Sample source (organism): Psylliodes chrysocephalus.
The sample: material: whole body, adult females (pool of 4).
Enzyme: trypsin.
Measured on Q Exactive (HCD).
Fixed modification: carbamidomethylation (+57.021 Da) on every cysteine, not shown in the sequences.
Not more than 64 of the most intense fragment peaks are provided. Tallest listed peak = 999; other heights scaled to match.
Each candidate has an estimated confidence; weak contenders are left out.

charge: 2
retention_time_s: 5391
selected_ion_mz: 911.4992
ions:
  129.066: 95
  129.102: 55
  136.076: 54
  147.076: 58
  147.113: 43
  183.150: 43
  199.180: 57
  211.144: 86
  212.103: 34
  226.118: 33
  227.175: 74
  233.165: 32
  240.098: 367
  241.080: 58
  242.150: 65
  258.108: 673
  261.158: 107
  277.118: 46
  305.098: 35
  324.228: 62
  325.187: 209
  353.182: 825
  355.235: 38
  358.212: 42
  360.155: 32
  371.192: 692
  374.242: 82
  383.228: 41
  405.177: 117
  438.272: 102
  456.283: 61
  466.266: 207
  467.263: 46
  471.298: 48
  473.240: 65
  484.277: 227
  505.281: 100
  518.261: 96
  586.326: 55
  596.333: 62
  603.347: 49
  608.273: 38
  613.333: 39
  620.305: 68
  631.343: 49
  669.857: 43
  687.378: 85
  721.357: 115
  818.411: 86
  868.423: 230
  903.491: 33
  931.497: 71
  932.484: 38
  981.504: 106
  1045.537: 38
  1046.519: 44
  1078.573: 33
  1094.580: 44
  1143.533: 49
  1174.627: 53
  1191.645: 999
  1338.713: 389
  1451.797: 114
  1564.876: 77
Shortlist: {"EQLLFPLIFTDMLNK": "very high"}
PTMs: none | Elemental formula: C86H136N18O23S | Calculated mass: 1820.9746 Da | Precursor error: +5.0 ppm | Matched intensity: 79% | Protein: Small ribosomal subunit protein uS9m (PSYICH_LOCUS9284, A0A9P0CYB0) | Protein positions: 305-319 | Organism: Psylliodes chrysocephalus | Neutral mass: 1820.984 Da
Identified fragments:
- 147.11: y1 +K
- 261.16: y2 +N
- 374.24: y3 +L
- 505.28: y4 +M
- 620.31: y5 +D
- 721.36: y6 +T
- 868.42: y7 +F
- 981.50: y8 +I
- 1094.58: y9 +L
- 1191.65: y10 +P
- 596.33: y10++
- 1338.71: y11 +F
- 669.86: y11++
- 1451.80: y12 +L
- 1564.88: y13 +L
- 258.11: b2 +EQ
- 371.19: b3 +L
- 484.28: b4 +L
- 631.34: b5 +F
- 129.10: y1-H2O
- 1174.63: y10-NH3
- 240.10: b2-H2O
- 241.08: b2-NH3
- 353.18: b3-H2O
- 466.27: b4-H2O
- 613.33: b5-H2O
- 456.28: a4
- 603.35: a5
- 183.15: internal-PL-CO
- 199.18: internal-LL-CO
- 211.14: internal-PL
- 227.18: internal-LL
- 242.15: internal-QL
- 324.23: internal-PLI
- 355.24: internal-QLL
- 358.21: internal-LFP
- 471.30: internal-LLFP